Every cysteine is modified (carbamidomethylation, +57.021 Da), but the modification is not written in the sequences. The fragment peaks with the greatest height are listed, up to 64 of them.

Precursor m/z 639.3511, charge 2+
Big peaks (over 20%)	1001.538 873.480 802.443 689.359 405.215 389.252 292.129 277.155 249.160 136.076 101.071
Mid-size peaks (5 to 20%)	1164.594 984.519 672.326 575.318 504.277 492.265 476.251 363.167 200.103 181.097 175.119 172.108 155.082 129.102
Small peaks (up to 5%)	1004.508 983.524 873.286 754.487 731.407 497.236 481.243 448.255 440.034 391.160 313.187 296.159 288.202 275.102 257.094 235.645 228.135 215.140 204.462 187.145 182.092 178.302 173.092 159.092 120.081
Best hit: IYQAINADTLR - 90%
Modified residues: none | Formula: C56H92N16O18 | Theoretical neutral mass: 1276.6776 Da | Backbone bonds with an ion: 10 of 10 | Observed mass: 1276.688 Da | Stretches of unproven order: none
What each peak is:
- immonium Q, 101.07
- immonium Y, 136.08
- internal-QA-28, 172.11
- y1, 175.12
- internal-TL-28, 187.15
- internal-QA, 200.10
- internal-TL, 215.14
- internal-IN, 228.14
- a2, 249.16
- b2, 277.16
- y2, 288.20
- internal-YQ, 292.13
- internal-QAI, 313.19
- internal-YQA, 363.17
- y3, 389.25
- b3, 405.22
- a4, 448.26
- b4, 476.25
- y9-18^2+, 492.27
- y4, 504.28
- y5, 575.32
- y6-17, 672.33
- y6, 689.36
- y7, 802.44
- y8, 873.48
- y9-18, 983.52
- y9-17, 984.52
- y9, 1001.54
- y10, 1164.59

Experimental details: The digestion used trypsin. Data were collected with HCD fragmentation on Q Exactive HF.